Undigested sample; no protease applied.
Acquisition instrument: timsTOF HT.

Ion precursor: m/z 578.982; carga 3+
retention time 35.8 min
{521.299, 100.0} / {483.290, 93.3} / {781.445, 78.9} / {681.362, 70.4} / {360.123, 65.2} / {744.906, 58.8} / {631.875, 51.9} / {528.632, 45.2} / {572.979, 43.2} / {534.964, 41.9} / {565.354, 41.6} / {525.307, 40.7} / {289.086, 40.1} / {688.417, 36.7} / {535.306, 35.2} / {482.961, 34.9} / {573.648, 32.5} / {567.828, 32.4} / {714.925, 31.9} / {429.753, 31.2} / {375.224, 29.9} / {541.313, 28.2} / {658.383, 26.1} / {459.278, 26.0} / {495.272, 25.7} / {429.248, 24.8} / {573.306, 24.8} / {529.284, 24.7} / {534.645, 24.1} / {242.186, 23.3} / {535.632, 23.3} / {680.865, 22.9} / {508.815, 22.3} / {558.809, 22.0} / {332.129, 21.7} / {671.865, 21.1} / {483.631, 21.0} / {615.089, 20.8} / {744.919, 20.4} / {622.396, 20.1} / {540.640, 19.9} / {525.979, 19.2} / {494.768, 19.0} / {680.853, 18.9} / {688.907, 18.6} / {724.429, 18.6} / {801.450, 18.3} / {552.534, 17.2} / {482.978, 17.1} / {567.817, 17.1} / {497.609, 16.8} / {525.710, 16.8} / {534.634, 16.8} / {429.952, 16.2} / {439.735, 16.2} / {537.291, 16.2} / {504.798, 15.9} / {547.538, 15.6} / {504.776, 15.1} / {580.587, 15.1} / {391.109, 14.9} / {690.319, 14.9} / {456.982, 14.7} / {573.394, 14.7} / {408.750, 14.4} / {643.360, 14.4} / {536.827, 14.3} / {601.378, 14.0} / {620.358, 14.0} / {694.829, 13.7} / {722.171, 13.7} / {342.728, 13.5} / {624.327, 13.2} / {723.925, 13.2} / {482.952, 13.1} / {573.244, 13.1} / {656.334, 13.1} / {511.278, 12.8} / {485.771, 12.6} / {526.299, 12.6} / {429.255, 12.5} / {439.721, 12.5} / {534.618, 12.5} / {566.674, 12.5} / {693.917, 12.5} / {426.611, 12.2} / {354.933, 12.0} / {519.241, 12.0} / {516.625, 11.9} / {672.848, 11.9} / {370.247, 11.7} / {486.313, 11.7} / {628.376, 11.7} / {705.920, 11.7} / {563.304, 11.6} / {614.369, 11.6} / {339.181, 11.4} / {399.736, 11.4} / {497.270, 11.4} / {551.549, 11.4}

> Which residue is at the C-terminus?
The residue is aspartate (D).

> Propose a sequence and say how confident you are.
[+42.0106]-MDAIKKKMQMLKLD, probability 99%

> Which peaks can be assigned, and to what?
375.224 y3
439.721 y7++
567.817 y9++
631.875 y10++
688.417 y11++
459.278 y11+++
723.925 y12++
781.445 y13++
521.299 y13+++
289.086 b2
360.123 b3
429.248 b7++
494.768 b8++
558.809 b9++
624.327 b10++
680.865 b11++
744.906 b12++
801.450 b13++
714.925 y12-H2O++
485.771 b8-H2O++
671.865 b11-H2O++
332.129 a3
572.979 prec-H2O+++
573.306 prec-NH3+++
486.313 internal MLKL
519.241 internal KMQM
724.429 y12++ iso1